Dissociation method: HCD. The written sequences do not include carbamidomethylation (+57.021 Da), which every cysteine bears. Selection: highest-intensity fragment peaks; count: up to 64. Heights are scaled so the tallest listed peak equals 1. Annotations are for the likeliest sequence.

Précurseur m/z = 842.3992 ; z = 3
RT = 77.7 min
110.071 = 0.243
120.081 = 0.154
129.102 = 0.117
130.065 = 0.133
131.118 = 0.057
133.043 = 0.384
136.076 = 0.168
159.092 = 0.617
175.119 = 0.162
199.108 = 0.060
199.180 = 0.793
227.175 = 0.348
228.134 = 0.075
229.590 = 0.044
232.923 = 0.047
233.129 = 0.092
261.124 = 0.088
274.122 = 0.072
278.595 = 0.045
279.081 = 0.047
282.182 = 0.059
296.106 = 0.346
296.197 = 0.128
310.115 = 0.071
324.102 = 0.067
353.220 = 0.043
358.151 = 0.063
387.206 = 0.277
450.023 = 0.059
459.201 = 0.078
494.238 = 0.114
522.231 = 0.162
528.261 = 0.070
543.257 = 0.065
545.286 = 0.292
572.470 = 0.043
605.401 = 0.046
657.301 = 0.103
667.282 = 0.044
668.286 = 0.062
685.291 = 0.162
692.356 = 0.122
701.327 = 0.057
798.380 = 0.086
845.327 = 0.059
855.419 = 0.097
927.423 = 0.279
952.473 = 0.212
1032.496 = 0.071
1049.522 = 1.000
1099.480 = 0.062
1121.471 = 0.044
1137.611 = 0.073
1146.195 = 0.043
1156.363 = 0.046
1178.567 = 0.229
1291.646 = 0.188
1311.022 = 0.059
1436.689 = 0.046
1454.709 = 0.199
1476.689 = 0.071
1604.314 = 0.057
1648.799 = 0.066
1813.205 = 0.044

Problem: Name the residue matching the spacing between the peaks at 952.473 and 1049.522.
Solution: The peaks are 97.049 apart, matching proline (P) with residue mass 97.053.

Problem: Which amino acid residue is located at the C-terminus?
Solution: The residue is arginine (R).

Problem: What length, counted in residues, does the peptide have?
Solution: Residues: 20.

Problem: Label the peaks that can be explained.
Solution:
| m/z | ion |
|---|---|
| 175.119 | y1 +R |
| 545.286 | y4 +PLC |
| 692.356 | y5 +F |
| 855.419 | y6 +Y |
| 952.473 | y7 +P |
| 1049.522 | y8 +P |
| 1178.567 | y9 +E |
| 1291.646 | y10 +I |
| 1454.709 | y11 +Y |
| 1648.799 | y13 +GH |
| 227.175 | b2 +II |
| 387.206 | b3 +C |
| 1476.689 | b12 |
| 528.261 | y4-NH3 |
| 1032.496 | y8-NH3 |
| 1436.689 | y11-H2O |
| 199.180 | a2 |
| 233.129 | internal-YP-CO |
| 261.124 | internal-YP |
| 274.122 | internal-IC |
| 296.106 | internal-CY-CO |
| 324.102 | internal-CY |
| 358.151 | internal-GHY |
| 459.201 | internal-TGHY |
| 522.231 | internal-PETGH |
| 543.257 | internal-HYIE |
| 685.291 | internal-PETGHY |
| 110.071 | H immonium |
| 120.081 | F immonium |
| 133.043 | C(cam) immonium |
| 136.076 | Y immonium |

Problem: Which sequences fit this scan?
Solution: IICYPETGHYIEPPYFPLCR
Probability correct: 90%